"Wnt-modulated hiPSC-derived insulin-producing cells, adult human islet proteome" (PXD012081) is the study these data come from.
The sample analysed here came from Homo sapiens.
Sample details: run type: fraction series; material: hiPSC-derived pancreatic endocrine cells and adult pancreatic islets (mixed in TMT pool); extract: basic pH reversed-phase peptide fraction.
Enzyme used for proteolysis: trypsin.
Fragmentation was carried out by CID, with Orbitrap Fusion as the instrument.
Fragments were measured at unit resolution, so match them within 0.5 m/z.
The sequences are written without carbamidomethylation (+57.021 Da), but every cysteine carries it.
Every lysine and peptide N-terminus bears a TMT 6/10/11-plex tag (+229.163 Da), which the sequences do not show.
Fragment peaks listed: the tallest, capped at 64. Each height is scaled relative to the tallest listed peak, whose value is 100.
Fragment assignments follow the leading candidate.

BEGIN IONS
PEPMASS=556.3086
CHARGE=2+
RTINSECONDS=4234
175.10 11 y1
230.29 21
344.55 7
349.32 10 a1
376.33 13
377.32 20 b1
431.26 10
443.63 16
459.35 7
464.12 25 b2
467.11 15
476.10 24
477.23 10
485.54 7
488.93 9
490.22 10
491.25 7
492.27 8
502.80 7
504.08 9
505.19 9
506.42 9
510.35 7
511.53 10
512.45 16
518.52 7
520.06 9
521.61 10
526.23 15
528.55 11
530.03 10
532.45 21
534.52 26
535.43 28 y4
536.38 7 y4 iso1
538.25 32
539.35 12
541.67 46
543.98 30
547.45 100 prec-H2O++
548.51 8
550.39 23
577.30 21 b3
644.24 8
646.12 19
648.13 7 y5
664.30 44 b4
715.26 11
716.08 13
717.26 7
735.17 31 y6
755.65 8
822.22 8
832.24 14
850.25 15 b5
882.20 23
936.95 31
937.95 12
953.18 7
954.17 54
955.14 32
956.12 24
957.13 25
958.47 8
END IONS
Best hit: FSLSWSR
Confidence: 50%
Also possible: FSISWSR, probability 50%
The sequence fits with Ile and with Leu.
Neutral mass: 1110.603 Da